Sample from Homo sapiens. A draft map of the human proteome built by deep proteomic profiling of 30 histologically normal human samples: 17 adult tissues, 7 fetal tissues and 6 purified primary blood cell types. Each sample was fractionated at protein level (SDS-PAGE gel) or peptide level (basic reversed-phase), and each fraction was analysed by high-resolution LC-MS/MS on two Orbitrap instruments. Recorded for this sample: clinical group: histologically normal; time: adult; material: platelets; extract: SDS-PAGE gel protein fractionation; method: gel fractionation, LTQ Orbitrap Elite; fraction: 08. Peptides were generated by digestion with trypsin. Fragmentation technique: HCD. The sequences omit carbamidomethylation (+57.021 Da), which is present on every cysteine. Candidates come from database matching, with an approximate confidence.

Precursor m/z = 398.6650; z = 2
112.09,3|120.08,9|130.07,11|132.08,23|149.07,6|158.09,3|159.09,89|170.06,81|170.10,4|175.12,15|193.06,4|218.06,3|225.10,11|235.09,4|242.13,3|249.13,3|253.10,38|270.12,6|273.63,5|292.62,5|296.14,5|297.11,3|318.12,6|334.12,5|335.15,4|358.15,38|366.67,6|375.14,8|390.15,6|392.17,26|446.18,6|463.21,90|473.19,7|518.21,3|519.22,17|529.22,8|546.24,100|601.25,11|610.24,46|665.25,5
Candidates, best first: {"WM[+15.9949]AGCR": "near certain, 99%"}
Mods: oxidation on M2
Formula: C32H49N11O9S2
Intensity explained: 58%
From protein: Fermitin family homolog 3 (FERMT3, Q86UX7)
Residues: 448-453
Taxon: Homo sapiens
Precursor neutral mass: 795.315 Da
Residues the ladder does not order: none
Explained peaks: {"112.09": "R-NH3 immonium", "158.09": "y1-NH3", "159.09": "W immonium", "175.12": "y1", "218.06": "internal GC", "270.12": "b2-CH4SO", "297.11": "y5-NH3^2+", "318.12": "y2-NH3", "334.12": "b2", "335.15": "y2", "366.67": "precursor-CH4SO^2+", "375.14": "y3-NH3", "390.15": "precursor-NH3^2+", "392.17": "y3", "446.18": "y4-NH3", "463.21": "y4", "546.24": "y5-CH4SO", "610.24": "y5"}